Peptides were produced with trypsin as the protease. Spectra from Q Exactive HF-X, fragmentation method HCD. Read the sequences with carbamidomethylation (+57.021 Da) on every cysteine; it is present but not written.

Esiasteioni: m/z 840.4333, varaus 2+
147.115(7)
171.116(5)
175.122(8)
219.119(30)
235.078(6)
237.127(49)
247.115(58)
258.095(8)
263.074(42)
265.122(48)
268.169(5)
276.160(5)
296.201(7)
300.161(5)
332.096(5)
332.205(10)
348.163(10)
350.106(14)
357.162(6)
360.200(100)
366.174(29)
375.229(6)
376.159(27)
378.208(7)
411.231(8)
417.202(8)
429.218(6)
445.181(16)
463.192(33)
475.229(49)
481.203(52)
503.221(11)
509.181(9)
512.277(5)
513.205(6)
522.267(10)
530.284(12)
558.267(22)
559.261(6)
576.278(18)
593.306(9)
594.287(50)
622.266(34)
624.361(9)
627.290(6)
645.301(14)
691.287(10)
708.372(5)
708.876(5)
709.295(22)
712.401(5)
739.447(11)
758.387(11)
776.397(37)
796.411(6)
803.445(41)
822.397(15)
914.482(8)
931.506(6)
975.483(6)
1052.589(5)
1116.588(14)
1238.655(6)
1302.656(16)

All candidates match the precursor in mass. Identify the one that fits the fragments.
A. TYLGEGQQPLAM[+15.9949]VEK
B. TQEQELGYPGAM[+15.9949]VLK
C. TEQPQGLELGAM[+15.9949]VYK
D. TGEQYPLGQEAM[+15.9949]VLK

A, TYLGEGQQPLAM[+15.9949]VEK.

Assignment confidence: confident
Fragment ions: 147.115 = y1, 237.127 = a2, 247.115 = b2-H2O, 265.122 = b2, 276.160 = y2, 300.161 = int(LGE), 360.200 = b3-H2O, 375.229 = y3, 376.159 = int(M[+15.9949]VE), 378.208 = b3, 522.267 = y4, 530.284 = y9++, 576.278 = y5-NH3, 593.306 = y5, 708.372 = y13++, 708.876 = y13++ iso1, 739.447 = y7-CH4SO, 803.445 = y7, 914.482 = y8-NH3, 931.506 = y8, 1052.589 = y10-CH4SO, 1116.588 = y10, 1238.655 = y12-CH4SO, 1302.656 = y12